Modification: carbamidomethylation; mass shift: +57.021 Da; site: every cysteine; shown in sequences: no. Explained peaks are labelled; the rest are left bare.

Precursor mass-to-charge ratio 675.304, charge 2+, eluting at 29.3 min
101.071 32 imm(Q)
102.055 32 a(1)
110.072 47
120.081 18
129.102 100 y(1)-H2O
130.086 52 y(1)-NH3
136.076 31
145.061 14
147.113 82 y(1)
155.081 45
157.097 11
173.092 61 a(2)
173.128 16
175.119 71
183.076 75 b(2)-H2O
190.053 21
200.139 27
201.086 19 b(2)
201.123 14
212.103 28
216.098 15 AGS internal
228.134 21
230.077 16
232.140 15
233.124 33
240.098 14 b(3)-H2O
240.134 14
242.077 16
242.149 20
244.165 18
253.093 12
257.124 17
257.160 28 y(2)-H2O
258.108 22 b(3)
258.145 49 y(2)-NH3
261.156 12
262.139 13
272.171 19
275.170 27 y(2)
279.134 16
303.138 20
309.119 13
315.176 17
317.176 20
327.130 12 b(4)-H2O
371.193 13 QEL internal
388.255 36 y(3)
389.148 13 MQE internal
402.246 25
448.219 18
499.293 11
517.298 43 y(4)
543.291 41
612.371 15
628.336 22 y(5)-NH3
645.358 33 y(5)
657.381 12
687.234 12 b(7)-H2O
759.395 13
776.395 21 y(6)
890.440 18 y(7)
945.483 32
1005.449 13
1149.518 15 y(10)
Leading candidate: EAGSDNMQELQK
Estimated probability: 99%
Backbone bonds with an ion: 9 of 11; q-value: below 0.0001; Species: Schistosoma mansoni

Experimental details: The material is from Schistosoma mansoni. Sample details: material: male head; time: adult, 45 days after mouse infection; sex: male. Protease: trypsin.